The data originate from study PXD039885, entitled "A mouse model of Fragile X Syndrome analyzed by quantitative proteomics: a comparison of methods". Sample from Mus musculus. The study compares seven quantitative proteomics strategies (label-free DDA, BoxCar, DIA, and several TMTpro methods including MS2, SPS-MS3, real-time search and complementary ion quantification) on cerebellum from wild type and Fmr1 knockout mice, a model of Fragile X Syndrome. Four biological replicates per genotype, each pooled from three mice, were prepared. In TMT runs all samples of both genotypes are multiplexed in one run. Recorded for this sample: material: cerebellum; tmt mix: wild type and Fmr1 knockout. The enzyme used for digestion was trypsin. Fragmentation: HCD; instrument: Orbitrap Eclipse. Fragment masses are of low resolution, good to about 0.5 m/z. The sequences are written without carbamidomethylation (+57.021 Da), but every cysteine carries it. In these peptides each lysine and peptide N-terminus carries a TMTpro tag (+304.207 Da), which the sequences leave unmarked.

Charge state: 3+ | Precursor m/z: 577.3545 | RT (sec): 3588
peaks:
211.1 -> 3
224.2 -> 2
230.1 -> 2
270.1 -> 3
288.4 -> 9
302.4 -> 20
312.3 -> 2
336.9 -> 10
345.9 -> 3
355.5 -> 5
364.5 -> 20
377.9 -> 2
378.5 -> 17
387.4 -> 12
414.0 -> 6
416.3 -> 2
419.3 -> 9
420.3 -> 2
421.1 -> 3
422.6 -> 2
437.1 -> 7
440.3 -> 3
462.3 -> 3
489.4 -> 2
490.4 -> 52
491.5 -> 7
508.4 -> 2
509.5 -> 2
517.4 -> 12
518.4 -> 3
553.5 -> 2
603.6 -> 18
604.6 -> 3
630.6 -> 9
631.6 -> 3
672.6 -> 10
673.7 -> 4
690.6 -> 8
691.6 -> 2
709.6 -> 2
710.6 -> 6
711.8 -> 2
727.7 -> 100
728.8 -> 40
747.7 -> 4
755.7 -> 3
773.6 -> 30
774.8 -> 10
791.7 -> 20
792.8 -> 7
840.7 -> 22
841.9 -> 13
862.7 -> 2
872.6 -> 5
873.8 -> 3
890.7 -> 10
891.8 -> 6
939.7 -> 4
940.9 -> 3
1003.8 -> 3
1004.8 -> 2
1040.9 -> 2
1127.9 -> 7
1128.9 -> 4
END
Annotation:
ion	m/z
y2	288.4
y3	416.3
y4	517.4
y5	630.6
y6	727.7
y6++	364.5
y7	840.7
y7++	421.1
y8	939.7
y9	1040.9
y10	1127.9
b1	419.3
b2	490.4
b3	603.6
b3++	302.4
b4	690.6
b5	791.7
b6	890.7
b7	1003.8
y6-NH3	710.6
b4-H2O	672.6
b5-H2O	773.6
b1 isotope	420.3
b2 isotope	491.5
y4 isotope	518.4
b3 isotope	604.6
y5 isotope	631.6
b4-H2O isotope	673.7
b4 isotope	691.6
y6 isotope	728.8
b5-H2O isotope	774.8
b5 isotope	792.8
y7 isotope	841.9
b6 isotope	891.8
y8 isotope	940.9
b7 isotope	1004.8
y10 isotope	1128.9
Potential peptides: {"NAISTVLPLTQLR": "confident"}
Chemical formula: C71[13C]7H137N19[15N]2O22; Explained intensity: 81%; Bond coverage: 11 of 12; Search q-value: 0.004; Source protein: Cytoplasmic dynein 1 heavy chain 1 (Dync1h1, Q9JHU4); Protein's organism: Mus musculus; Specificity: one end was not made by the enzyme